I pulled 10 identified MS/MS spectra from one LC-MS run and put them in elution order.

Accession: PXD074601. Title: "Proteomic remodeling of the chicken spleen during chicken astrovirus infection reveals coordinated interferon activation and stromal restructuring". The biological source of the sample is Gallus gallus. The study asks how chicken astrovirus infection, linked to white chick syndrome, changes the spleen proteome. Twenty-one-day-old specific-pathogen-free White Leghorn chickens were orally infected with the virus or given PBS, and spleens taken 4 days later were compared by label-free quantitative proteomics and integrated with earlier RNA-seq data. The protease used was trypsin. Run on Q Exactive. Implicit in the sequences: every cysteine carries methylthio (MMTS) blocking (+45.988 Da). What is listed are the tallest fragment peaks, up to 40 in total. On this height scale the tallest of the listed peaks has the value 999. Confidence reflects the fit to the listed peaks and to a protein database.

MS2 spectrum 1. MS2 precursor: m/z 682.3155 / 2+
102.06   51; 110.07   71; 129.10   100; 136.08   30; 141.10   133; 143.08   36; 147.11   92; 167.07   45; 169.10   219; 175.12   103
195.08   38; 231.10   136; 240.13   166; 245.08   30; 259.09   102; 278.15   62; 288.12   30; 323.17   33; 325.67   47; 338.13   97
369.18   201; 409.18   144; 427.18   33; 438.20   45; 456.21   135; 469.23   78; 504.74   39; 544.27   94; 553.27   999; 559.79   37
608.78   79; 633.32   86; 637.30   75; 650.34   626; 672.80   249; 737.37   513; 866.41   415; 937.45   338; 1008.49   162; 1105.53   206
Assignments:
102.06	a1
110.07	imm. H
141.10	internal PA-28
143.08	internal AA
169.10	internal PA
175.12	y1
231.10	a2
240.13	internal PAA
259.09	b2
288.12	internal AES
325.67	y6^2
338.13	b3-18
369.18	internal EPAA
427.18	b4
456.21	internal PAAES
469.23	y9^2
504.74	y10^2
544.27	y11-18^2
608.78	y12-18^2
633.32	y6-17
650.34	y6
737.37	y7
866.41	y8
937.45	y9
1008.49	y10
1105.53	y11
Plausible peptides:
1) EEPAAESPPSHGR (confidence 99%)

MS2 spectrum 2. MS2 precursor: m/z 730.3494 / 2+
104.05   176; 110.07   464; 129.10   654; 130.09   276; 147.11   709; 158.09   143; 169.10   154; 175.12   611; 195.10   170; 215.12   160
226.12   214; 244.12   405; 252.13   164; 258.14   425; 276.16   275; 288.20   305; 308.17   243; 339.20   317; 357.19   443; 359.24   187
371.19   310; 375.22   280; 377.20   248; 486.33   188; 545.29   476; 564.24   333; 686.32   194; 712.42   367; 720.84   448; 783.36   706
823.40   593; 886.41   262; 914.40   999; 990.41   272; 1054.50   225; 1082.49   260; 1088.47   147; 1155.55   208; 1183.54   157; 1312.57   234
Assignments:
104.05	imm. M
130.09	y1-17
147.11	y1
169.10	internal PA
258.14	y2-18
276.16	y2
357.19	b3
377.20	y3
545.29	y5
720.84	parent-18^2
783.36	b7
886.41	a8
914.40	b8
1054.50	a10
1082.49	b10
1155.55	a11
1183.54	b11
1312.57	b12
Plausible peptides:
1) AREPEAEMPATEK picked at isotope +1 (confidence 99%)

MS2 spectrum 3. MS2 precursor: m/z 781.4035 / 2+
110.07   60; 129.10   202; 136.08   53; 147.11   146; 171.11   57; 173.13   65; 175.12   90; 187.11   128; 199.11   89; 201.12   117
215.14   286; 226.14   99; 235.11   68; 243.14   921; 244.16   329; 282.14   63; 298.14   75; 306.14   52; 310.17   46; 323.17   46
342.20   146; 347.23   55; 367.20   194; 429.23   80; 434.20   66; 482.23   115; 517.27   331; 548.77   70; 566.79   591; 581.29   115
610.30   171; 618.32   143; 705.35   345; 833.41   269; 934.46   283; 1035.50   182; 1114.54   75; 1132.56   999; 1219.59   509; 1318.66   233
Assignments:
171.11	internal PT-28
175.12	y1
187.11	internal VS
199.11	internal PT
215.14	a2
243.14	b2
342.20	b3
429.23	b4
517.27	y5
566.79	y11^2
610.30	y12^2
618.32	y6
705.35	y7
833.41	y8
934.46	y9
1035.50	y10
1114.54	y11-18
1132.56	y11
1219.59	y12
1318.66	y13
Plausible peptides:
1) IEVSPTTQSTPASSR picked at isotope +1 (confidence 90%)

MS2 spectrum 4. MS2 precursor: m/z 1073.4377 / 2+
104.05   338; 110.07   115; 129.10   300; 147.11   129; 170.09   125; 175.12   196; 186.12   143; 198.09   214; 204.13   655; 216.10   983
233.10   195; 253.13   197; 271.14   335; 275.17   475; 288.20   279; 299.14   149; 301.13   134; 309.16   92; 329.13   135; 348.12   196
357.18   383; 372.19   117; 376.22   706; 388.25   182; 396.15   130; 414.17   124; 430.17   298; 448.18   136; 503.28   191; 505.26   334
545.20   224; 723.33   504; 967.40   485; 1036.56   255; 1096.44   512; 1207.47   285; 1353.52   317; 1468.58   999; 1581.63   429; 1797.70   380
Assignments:
104.05	imm. M
129.10	y1-18
147.11	y1
186.12	y2-18
198.09	b3-18
204.13	y2
216.10	b3
233.10	internal TM
275.17	y3
329.13	b4-18
348.12	internal MTD
376.22	y4
430.17	b5-18
448.18	b5
505.26	y5
545.20	b6-18
723.33	y7
967.40	y9
1096.44	y10
1207.47	y11-17
1353.52	y12
1468.58	y13
1581.63	y14
1797.70	y16
Plausible peptides:
1) GGTMTDLDEQEDESMETAGK picked at isotope +2 (confidence 99%)

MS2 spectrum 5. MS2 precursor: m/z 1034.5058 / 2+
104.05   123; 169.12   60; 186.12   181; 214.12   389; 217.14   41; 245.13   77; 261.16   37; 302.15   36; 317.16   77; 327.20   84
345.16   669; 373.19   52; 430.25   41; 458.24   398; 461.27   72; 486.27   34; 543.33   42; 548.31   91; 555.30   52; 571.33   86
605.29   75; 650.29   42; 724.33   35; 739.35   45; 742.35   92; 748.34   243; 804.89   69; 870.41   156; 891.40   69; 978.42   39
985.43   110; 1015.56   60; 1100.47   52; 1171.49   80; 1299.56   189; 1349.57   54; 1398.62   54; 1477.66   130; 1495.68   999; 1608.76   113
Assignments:
104.05	imm. M
186.12	a2
214.12	b2
217.14	internal ML-28
245.13	internal ML
317.16	a3
345.16	b3
430.25	a4
458.24	b4
543.33	a5
571.33	b5
605.29	y5
650.29	y13^2
742.35	y6
748.34	y15^2
804.89	y16^2
870.41	y8
985.43	y9
1100.47	y10
1171.49	y11
1299.56	y13
1398.62	y14
1477.66	y15-18
1495.68	y15
1608.76	y16
Plausible peptides:
1) NVMLLPVGAADDGAHSQNEK picked at isotope +2 (confidence 99%)

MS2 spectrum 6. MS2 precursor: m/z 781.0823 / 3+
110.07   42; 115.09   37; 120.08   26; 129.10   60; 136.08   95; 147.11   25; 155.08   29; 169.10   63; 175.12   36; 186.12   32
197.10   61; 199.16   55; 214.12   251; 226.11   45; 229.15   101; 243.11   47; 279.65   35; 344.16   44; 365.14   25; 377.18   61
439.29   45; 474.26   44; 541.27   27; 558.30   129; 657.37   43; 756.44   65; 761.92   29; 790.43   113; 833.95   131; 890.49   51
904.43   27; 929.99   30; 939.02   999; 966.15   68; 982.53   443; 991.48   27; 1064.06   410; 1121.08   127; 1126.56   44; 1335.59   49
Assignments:
136.08	imm. Y
155.08	internal GP
175.12	y1
186.12	a2
214.12	b2
279.65	y5^2
365.14	internal NYS
377.18	b3
541.27	y5-17
558.30	y5
657.37	y6
756.44	y7
761.92	y14^2
790.43	y15^2
833.95	y16^2
890.49	y17^2
939.02	y18^2
982.53	y19^2
1064.06	y20^2
1121.08	y21^2
Plausible peptides:
1) VNYSPLSGPRPSESIVVPANTR picked at isotope +1 (confidence 99%)

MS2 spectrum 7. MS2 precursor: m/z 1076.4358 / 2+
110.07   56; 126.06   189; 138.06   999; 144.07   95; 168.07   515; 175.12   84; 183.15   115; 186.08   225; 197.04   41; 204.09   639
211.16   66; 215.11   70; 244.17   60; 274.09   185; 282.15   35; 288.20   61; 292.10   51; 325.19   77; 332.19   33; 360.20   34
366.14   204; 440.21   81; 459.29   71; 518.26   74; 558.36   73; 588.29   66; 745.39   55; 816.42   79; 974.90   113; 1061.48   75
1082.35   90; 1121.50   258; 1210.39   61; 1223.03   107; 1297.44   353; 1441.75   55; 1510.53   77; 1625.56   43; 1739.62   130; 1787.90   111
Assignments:
175.12	y1
282.15	b3-18
360.20	y3
1082.35	y9
1210.39	y10
1297.44	y11
1510.53	y13
1625.56	y14
1739.62	y15
Plausible peptides:
1) TTPINDNVSQCCSSSYANR (confidence 90%)

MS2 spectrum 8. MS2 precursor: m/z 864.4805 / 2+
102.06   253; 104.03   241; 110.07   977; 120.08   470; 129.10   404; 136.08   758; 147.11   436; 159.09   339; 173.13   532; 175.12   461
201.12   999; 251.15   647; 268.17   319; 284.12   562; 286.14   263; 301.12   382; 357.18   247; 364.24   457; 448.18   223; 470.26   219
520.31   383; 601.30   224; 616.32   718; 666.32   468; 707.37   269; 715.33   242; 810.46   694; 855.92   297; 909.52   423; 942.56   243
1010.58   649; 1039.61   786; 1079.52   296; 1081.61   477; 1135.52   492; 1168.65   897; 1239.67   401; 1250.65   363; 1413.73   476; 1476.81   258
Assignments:
110.07	imm. H
173.13	a2
175.12	y1
201.12	b2
470.26	b5-18
707.37	y15^2
810.46	y8
909.52	y9
1010.58	y10
1081.61	y11
1168.65	y12
1239.67	y13
1413.73	y15
Plausible peptides:
1) SLLSSASATVGHGITAVR picked at isotope +1 (confidence 99%)

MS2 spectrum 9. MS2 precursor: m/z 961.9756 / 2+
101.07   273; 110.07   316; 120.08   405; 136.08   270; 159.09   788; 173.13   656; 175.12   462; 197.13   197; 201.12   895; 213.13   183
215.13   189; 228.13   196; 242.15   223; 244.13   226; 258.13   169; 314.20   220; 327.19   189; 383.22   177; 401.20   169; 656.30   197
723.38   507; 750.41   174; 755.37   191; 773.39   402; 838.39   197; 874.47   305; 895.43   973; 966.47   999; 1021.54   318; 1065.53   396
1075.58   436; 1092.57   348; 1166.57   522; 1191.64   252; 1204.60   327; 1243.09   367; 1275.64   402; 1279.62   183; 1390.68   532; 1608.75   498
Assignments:
136.08	imm. Y
173.13	a2
175.12	y1
201.12	b2
383.22	b4-18
750.41	y6
1075.58	y9
1204.60	y10
1275.64	y11
1390.68	y12
1608.75	y14
Plausible peptides:
1) TVISMDAELPDELLYGR picked at isotope +1 (confidence 90%)

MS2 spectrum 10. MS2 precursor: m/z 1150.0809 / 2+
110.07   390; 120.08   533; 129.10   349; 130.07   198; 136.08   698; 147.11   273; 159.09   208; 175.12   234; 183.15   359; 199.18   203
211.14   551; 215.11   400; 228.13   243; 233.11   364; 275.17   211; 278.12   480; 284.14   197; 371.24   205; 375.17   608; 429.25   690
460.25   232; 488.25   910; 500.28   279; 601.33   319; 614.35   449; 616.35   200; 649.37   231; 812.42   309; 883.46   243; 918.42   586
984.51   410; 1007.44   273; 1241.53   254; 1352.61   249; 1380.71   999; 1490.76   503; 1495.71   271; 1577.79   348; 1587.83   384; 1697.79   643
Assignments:
120.08	imm. F
129.10	y1-18
136.08	imm. Y
147.11	y1
159.09	imm. W
183.15	a2
211.14	b2
228.13	internal NI
275.17	y2
284.14	internal PW
375.17	internal PYN
460.25	a4
488.25	b4
601.33	b5
649.37	y5
812.42	y6
883.46	y7
918.42	b8
984.51	y8
1380.71	y11
1697.79	y14
Plausible peptides:
1) LPYNISDDPWLTAYNFLQK picked at isotope +1 (confidence 99%)